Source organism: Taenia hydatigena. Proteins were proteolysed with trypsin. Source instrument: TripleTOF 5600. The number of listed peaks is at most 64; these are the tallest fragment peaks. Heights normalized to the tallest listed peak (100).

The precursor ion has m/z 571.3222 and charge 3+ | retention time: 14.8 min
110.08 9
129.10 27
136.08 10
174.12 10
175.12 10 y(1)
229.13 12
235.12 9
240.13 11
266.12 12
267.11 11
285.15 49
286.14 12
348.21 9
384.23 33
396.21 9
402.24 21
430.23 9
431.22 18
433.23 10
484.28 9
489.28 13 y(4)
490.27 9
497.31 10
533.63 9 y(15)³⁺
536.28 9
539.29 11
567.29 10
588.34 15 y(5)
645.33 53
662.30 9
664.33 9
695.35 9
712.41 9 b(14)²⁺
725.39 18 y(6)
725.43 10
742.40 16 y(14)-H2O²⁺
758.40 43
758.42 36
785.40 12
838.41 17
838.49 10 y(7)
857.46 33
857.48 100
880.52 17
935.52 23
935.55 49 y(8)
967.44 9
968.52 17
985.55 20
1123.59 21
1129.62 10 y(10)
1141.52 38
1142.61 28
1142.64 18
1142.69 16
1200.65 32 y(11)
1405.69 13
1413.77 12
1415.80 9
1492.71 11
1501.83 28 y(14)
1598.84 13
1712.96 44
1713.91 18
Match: LPSTIAGHPLHVTVNR
Est. probability: 99%
Precursor error: -4.8 ppm
Matched intensity: 18%
Cleavages seen: 11 of 15
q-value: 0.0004
Measured neutral mass: 1710.945 Da
Order not fixed by the main ion series: S3-I5, G7-H8, T13-V14